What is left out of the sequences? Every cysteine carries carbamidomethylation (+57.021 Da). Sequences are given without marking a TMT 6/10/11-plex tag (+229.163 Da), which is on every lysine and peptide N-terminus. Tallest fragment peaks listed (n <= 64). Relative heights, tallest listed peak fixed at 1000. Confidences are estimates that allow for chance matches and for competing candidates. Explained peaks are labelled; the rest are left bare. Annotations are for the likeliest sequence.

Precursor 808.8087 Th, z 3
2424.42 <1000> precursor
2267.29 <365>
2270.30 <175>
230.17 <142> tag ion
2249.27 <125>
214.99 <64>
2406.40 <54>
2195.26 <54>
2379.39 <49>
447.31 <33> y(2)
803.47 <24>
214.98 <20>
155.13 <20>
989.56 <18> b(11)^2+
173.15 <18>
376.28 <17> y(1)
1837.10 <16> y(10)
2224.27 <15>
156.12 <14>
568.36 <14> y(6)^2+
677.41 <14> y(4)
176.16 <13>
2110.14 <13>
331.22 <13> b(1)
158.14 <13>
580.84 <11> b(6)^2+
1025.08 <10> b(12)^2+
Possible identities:
- TQETNKETKTEAK (prob. 90%)
Modified residues: only the fixed ones | Formula: C93[13C]16H186N22[15N]4O34 | Theoretical neutral mass: 2423.4043 Da | Precursor error: -0.0 ppm | Cleavages seen: 7 of 12 | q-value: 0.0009 | Protein match: DNA polymerase delta subunit 3 (POLD3, Q15054) | Position in protein: 204-216 | Residues whose order the peaks leave open: Q2-E3, T4-K6, T8-K9, T10-E11

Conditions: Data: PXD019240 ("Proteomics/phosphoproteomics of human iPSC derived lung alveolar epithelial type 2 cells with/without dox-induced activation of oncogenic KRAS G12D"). In terms of species, the sample is from Homo sapiens. Recorded for this sample: strain: iPSC line with NKX2-1 GFP and SFTPC tdTomato reporters; material: iPSC-derived alveolar epithelial type 2 cells; genotype: doxycycline-inducible KRAS G12D in AAVS1; extract: whole proteome; tmt mix: doxycycline vs vehicle. Digestion protease: trypsin. Measurements were performed with Q Exactive HF-X as the instrument. Fragment m/z values are singly charged equivalents where a charge could be assigned, and as recorded otherwise.